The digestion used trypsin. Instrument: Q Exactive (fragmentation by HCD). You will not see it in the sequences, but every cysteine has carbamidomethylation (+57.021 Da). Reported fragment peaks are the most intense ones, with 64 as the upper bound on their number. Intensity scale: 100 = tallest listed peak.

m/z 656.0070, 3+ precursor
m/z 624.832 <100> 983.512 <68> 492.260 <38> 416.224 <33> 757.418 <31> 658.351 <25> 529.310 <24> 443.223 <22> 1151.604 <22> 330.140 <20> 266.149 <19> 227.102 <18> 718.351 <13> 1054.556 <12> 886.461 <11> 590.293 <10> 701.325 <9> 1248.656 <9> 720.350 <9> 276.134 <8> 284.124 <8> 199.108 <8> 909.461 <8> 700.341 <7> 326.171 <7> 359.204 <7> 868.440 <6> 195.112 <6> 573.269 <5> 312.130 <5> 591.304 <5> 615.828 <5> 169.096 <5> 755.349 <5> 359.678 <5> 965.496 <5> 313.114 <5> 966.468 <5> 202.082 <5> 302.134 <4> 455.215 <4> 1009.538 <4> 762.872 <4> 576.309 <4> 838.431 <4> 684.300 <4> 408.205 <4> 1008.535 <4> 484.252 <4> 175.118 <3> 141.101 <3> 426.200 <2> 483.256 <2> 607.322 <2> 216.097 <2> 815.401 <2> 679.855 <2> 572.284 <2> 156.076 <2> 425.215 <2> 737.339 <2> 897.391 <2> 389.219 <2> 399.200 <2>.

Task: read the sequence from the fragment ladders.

For precursor m/z 656.0070 and charge 3+: neutral mass 1964.999 Da.

y ladder (C-terminus first), start = water + proton (19.018):
y1 175.118: +156.100 = R
y3 359.204: +184.086 = a gap that could be P + S
y4 416.224: +57.020 = G
y5 529.310: +113.086 = L/I
y6 658.351: +129.041 = E
y7 757.418: +99.067 = V
y8 886.461: +129.043 = E
y10 1054.556: +168.095 = a gap that could be A + P
y11 1151.604: +97.048 = P
y12 1248.656: +97.052 = P
What is left from the last y ion to MH+: 717.35 = unidentified residues

The b ions, taken from the N-terminus, build up from a proton (1.007):
b2 202.082: +201.075 = a gap that could be N + S
b3 330.140: +128.058 = Q
b4 443.223: +113.083 = L/I
b5 590.293: +147.070 = F
b6 718.351: +128.058 = Q
b7 815.401: +97.050 = P

Result: [gap 201.075]QLFQPP[gap 168.095]EVELG[gap 184.086]R, incomplete where a mass is shown. Leu and Ile weigh the same, so both are written L.

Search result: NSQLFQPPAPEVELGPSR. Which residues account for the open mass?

201.075: NS, 201.075 by calculation
168.095: AP, 168.090 by calculation
184.086: PS, 184.085 by calculation
The whole peptide comes to 1964.996 Da, against 1964.999 measured.

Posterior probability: 99%
Assigned peaks: 624.832 is y(12)++ | 492.260 is y(9)++ | 416.224 is y(4) | 757.418 is y(7) | 658.351 is y(6) | 529.310 is y(5) | 443.223 is b(4) | 1151.604 is y(11) | 330.140 is b(3) | 266.149 is internal PPA | 227.102 is internal PE | 718.351 is b(6) | 1054.556 is y(10) | 886.461 is y(8) | 590.293 is b(5) | 701.325 is b(6)-NH3 | 1248.656 is y(12) | 276.134 is internal FQ | 199.108 is internal PE-CO | 700.341 is b(6)-H2O | 326.171 is internal PEV | 359.204 is y(3) | 195.112 is internal PP | 573.269 is b(5)-NH3 | 312.130 is b(3)-H2O | 615.828 is y(12)-H2O++ | 169.096 is internal PA | 313.114 is b(3)-NH3 | 966.468 is b(9)-NH3 | 202.082 is b(2) | 455.215 is internal PEVE | 576.309 is y(11)++ | 175.118 is y(1) | 141.101 is internal PA-CO | 426.200 is b(4)-NH3 | 483.256 is y(9)-H2O++ | 216.097 is internal SQ | 815.401 is b(7) | 679.855 is y(13)-H2O++ | 572.284 is b(5)-H2O | 425.215 is b(4)-H2O | 389.219 is internal QLF | 399.200 is y(4)-NH3